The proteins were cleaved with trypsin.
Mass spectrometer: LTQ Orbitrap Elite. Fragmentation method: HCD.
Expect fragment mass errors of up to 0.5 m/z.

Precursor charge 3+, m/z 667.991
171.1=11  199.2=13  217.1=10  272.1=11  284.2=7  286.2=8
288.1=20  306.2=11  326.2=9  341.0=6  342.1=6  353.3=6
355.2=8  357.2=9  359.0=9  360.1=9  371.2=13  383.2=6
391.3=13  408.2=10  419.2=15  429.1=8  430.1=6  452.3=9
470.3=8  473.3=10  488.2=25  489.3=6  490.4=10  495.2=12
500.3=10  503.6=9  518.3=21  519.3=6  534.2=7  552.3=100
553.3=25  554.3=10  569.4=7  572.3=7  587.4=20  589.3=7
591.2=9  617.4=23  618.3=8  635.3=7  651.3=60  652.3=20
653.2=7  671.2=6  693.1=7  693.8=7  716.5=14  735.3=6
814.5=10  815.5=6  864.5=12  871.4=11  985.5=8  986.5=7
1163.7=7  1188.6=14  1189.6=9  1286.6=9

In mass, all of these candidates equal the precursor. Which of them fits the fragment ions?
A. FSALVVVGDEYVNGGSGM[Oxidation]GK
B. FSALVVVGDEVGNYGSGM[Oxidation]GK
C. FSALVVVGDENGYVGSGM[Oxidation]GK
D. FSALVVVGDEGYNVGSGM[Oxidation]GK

C - FSALVVVGDENGYVGSGM[Oxidation]GK. Matches among the b and y ions: 11 for A, 11 for B, 16 for C and 14 for D.

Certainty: 0.99
Ion assignments: 217.1: b2-18, 288.1: b3-18, 306.2: b3, 326.2: y7(2+), 391.3: a4 or y4-17, 408.2: y4, 419.2: b4, 495.2: y5, 500.3: b5-18 or b10-18(2+), 518.3: b5, 519.3: b5 iso1, 534.2: y6-18, 552.3: y6, 553.3: y6 iso1, 589.3: a6, 617.4: b6, 618.3: b6 iso1, 651.3: y7, 652.3: y7 iso1, 716.5: b7, 814.5: y8, 815.5: y8 iso1, 871.4: y9, 985.5: y10, 1188.6: b12, 1189.6: b12 iso1, 1286.6: y13